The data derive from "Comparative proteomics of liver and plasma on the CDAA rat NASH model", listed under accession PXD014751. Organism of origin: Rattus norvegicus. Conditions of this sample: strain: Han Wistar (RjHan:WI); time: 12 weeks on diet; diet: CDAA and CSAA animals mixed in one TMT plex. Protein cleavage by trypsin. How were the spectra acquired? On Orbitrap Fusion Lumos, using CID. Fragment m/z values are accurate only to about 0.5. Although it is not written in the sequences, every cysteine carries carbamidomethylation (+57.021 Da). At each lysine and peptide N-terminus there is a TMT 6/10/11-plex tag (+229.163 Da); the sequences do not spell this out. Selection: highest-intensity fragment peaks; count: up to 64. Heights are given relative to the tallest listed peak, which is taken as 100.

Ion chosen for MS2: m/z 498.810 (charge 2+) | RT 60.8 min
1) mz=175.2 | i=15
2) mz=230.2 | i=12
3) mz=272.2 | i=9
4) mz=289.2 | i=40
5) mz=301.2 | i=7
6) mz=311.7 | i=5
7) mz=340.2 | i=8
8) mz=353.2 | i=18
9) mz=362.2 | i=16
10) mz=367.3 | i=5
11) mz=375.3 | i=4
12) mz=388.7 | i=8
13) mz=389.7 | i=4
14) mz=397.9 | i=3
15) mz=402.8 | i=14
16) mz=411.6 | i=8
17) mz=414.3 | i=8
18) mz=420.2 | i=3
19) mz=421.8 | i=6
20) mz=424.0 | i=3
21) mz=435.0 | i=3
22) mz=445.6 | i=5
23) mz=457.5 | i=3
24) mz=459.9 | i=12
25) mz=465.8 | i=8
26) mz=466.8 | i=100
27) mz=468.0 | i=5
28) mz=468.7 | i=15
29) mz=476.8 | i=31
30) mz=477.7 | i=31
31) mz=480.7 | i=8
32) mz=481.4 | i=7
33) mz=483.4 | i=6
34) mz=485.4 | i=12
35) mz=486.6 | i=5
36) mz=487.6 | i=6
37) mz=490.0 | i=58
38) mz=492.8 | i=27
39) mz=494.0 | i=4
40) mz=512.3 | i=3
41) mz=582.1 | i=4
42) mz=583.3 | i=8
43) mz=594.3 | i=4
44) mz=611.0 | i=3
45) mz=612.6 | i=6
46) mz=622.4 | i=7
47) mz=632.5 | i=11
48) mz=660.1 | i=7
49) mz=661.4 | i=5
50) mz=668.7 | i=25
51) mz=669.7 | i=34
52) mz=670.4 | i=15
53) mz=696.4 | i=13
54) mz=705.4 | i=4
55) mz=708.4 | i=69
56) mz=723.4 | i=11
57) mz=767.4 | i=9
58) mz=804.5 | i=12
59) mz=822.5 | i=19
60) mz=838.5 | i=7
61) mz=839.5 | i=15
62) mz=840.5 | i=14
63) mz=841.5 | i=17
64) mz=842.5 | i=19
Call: ALAHTVR
Estimated probability: 98%
Alternatives: none
Modifications: only the fixed ones | Share of listed intensity explained: 20% | Bond coverage: 6 of 6 | Peptide ends: one end was not made by the enzyme | Order taken from the database: none
Marked peaks:
- 175.2: y1 +R
- 375.3: y3 +TV
- 512.3: y4 +H
- 583.3: y5 +A
- 696.4: y6 +L
- 301.2: b1 +A
- 414.3: b2 +L
- 485.4: b3 +A
- 622.4: b4 +H
- 723.4: b5 +T
- 822.5: b6 +V
- 705.4: b5-H2O
- 804.5: b6-H2O
- 490.0: prec-H2O 2+